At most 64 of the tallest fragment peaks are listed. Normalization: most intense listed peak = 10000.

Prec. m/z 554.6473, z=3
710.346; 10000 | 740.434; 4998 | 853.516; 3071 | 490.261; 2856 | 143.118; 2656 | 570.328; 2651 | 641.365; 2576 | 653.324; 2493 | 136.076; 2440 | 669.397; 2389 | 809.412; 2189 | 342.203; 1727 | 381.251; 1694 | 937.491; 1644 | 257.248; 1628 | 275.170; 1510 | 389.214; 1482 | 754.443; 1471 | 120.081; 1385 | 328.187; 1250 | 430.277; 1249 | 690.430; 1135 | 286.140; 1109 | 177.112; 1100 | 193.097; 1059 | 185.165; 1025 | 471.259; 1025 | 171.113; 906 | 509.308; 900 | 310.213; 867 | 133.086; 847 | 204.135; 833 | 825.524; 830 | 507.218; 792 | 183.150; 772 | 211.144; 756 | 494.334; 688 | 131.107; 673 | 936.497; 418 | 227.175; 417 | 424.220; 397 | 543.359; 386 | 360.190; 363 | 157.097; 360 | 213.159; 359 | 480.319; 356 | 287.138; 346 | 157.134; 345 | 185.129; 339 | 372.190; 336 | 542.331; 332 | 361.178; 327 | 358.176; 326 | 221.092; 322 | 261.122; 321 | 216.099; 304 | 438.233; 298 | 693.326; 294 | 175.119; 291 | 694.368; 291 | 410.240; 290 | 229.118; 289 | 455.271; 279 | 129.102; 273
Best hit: VPYPIVALVGYTNAGK
Probability correct: 99%
PTMs: none
Chemical formula: C79H124N18O21
Theoretical neutral mass: 1660.9188 Da
Precursor error: +0.7 ppm
Bond coverage: 11 of 15
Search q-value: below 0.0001
From protein: GTPase HflX (hflX, A1B9J3)
Position in protein: 208-223
Protein's organism: Paracoccus denitrificans
Peak assignments: 204.135: y2+; 275.170: y3+; 389.214: y4+; 490.261: y5+; 653.324: y6+; 710.346: y7+; 809.412: y8+; 360.190: b3+; 570.328: b5+; 669.397: b6+; 740.434: b7+; 853.516: b8+; 129.102: y1-H2O+; 372.190: y4-NH3+; 693.326: y7-NH3+; 542.331: a5+; 825.524: a8+; 143.118: int(VA-CO); 157.097: int(VG); 157.134: int(AL-CO); 171.113: int(VA); 183.150: int(PI-CO); 185.129: int(AL); 185.165: int(IV-CO); 193.097: int(GY-CO); 211.144: int(PI); 213.159: int(IV); 216.099: int(TN); 221.092: int(GY); 261.122: int(PY); 310.213: int(PIV); 358.176: int(PYP); 381.251: int(PIVA); 471.259: int(PYPI); 494.334: int(PIVAL); 641.365: int(PYPIVA); 136.076: Imm-Y

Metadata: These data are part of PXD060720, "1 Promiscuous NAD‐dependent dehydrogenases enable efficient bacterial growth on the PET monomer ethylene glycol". The sample originates from Paracoccus denitrificans SD1. The proteins had been digested by trypsin. MS/MS on Orbitrap Exploris 480, fragmentation by HCD.